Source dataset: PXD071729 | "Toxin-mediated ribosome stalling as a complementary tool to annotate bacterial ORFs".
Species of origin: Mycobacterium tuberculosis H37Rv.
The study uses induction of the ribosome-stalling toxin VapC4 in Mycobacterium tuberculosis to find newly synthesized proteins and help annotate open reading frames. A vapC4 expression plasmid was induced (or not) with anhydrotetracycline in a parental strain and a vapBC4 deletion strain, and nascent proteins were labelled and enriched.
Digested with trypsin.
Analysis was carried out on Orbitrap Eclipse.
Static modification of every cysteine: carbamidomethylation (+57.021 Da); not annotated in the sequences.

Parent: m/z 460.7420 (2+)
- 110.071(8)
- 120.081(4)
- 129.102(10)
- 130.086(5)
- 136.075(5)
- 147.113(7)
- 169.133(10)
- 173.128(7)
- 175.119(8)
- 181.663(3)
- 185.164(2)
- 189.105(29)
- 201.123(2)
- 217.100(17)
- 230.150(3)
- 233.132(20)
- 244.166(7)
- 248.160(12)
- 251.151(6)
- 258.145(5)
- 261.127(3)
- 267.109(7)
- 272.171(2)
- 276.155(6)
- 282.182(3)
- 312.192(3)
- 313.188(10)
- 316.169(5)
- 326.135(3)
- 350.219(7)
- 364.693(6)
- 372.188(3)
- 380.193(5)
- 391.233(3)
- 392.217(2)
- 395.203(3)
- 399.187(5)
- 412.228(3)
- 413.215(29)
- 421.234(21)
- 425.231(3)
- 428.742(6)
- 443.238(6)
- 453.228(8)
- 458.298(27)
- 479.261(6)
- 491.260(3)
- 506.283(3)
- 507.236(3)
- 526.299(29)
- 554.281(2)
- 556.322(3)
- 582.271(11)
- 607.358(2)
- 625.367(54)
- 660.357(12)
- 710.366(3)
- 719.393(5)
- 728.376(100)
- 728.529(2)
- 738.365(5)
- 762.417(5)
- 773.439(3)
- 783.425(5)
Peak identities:
ion	m/z
y1-H2O	129.102
y1-NH3	130.086
y1	147.113
y2-H2O	230.150
a2	233.132
y2	248.160
b2	261.127
b4-CH4SO	399.187
prec-CH4SO 2+	428.742
y4	458.298
y6	660.357
y7	773.439
Call: M[Oxidation]ISDPLTK
Conf.: 0.90
Alternative assignments: nothing close
Mods: oxidation on M1
Calculated mass: 919.4685 Da
Mass error: +1.1 ppm
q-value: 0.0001
Source protein: propanoyl-CoA C-acyltransferase (ltp1, O33332)
Residues whose order the peaks leave open: S3-D4, P5-L6